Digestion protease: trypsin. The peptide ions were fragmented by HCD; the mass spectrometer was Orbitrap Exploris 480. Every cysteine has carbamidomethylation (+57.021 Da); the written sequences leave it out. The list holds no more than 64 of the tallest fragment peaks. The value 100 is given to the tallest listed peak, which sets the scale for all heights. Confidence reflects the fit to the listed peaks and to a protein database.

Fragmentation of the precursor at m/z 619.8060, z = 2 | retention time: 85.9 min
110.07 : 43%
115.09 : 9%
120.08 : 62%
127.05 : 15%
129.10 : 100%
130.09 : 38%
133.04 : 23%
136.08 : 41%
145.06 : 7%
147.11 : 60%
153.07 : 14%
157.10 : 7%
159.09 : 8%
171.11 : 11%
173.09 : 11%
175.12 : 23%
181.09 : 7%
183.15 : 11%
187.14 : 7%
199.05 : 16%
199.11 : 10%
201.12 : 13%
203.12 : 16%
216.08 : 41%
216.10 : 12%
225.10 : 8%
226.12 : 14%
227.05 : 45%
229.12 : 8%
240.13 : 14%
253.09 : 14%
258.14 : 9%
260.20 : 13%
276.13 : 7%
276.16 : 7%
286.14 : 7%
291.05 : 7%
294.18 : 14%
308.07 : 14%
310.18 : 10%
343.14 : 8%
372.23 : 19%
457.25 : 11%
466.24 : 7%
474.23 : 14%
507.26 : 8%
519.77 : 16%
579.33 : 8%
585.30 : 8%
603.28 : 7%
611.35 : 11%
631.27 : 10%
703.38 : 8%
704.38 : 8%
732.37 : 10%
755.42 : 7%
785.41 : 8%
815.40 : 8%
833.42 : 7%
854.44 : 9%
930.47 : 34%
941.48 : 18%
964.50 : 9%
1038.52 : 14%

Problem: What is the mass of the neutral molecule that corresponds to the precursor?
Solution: With 1.00728 as the proton mass, (m/z − 1.00728) × 2 = 1237.597 Da.

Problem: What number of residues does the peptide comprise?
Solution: Its length is 10 residues.

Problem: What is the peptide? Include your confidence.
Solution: EAPSGWHLWR
Probability: 0.99
Not ruled out: nothing close

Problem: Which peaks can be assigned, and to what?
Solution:
- 110.07: imm(H)
- 175.12: y1
- 941.48: y7
- 519.77: y8++
- 1038.52: y8
- 173.09: a2
- 611.35: y4
- 854.44: y6
- 159.09: imm(W)
Probable second peptide in the scan: CM[+15.9949]PTFQFYK, charge 2, m/z 619.27; its peaks: y1 147.11, b2 308.07, y2 310.18, y3 457.25, y4 585.30, y5 732.37, y6 833.42, y7 930.47